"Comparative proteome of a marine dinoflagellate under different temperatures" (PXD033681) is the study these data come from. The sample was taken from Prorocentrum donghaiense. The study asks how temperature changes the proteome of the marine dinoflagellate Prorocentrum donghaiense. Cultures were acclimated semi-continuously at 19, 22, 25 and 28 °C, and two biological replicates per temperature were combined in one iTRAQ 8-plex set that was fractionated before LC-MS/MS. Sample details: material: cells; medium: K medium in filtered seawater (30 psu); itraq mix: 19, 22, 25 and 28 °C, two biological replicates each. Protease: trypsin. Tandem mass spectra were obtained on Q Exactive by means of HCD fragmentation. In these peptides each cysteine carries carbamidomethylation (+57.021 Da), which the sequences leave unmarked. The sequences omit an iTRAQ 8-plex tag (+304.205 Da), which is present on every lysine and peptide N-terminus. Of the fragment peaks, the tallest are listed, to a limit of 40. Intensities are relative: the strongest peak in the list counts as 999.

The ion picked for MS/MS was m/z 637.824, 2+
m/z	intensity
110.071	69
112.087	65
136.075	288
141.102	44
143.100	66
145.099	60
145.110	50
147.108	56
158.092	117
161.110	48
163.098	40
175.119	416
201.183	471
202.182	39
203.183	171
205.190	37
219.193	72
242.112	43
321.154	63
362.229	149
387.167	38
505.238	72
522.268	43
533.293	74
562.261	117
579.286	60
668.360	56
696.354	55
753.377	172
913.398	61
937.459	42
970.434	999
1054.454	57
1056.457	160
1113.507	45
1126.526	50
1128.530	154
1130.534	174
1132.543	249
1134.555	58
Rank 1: GGGGYGPSYR
Confidence: secure
Modifications: only the fixed ones
Formula: C49[13C]7H83N16[15N]O17
Calculated mass: 1273.6358 Da
Matched intensity: 37%
Cleavages seen: 6 of 9
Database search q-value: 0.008
Precursor neutral mass: 1273.633 Da
Order not shown by the fragments: P7-S8
Fragment ions:
| m/z | ion |
|---|---|
| 175.12 | y1 |
| 522.27 | y4 |
| 579.29 | y5 |
| 913.40 | y9 |
| 362.23 | b1 |
| 533.29 | b4 |
| 696.35 | b5 |
| 753.38 | b6 |
| 937.46 | b8 |
| 158.09 | y1-NH3 |
| 321.15 | y2-NH3 |
| 505.24 | y4-NH3 |
| 562.26 | y5-NH3 |
| 668.36 | a5 |
| 242.11 | internal GPS |
| 112.09 | imm. R-NH3 |
| 136.08 | imm. Y |